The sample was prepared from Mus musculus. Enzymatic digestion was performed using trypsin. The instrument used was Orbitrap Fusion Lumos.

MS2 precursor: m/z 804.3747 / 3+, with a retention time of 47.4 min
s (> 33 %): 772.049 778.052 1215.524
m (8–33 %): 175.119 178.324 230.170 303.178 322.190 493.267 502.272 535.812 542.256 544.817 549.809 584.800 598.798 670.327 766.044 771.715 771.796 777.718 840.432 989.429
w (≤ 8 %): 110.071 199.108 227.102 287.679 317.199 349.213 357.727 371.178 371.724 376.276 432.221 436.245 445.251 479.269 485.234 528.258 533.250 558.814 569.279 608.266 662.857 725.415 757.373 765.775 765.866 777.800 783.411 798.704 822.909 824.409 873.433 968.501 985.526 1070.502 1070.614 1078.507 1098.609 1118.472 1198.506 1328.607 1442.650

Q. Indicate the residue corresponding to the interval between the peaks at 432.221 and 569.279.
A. The match is histidine (H): gap 137.058, residue mass 137.059.

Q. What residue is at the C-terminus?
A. Arginine, i.e. R.

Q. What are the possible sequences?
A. (tmt)-STRS(ph)VENLPEC(mmts)GITHEQR, 0.85 / (tmt)-S(ph)TRSVENLPEC(mmts)GITHEQR, 0.05 / (tmt)-ST(ph)RSVENLPEC(mmts)GITHEQR, 0.05
Too few site-determining ions to place the modification firmly.

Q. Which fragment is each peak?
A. [(175.12, "y1+"), (303.18, "y2+"), (432.22, "y3+"), (569.28, "y4+"), (670.33, "y5+"), (783.41, "y6+"), (989.43, "y8+"), (1118.47, "y9+"), (1215.52, "y10+"), (608.27, "y10++"), (1328.61, "y11+"), (1442.65, "y12+"), (317.20, "b1+"), (287.68, "b3++"), (371.18, "b4++"), (485.23, "b6++"), (542.26, "b7++"), (598.80, "b8++"), (1198.51, "y10-NH3+"), (322.19, "b4-H3PO4++"), (371.72, "b5-H3PO4++"), (436.25, "b6-H3PO4++"), (985.53, "b7-H3PO4+"), (493.27, "b7-H3PO4++"), (533.25, "b7-H2O++"), (1098.61, "b8-H3PO4+"), (549.81, "b8-H3PO4++"), (662.86, "b10-H3PO4++"), (765.87, "b12-H3PO4++"), (771.72, "precursor-H3PO4+++"), (798.70, "precursor-NH3+++"), (199.11, "PE-CO internal"), (227.10, "PE internal"), (110.07, "imm H"), (230.17, "intact tag")]

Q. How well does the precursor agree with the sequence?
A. Referenced to the computed m/z of 804.3731, the error is +2.0 ppm.

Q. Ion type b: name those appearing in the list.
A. b1, b3, b4, b6, b7 and b8.

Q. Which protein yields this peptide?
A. Phosphatidylinositol 4-kinase beta (Pi4kb, Q8BKC8), residues 425 to 442.

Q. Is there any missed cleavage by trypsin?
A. 1, C-terminal to R3.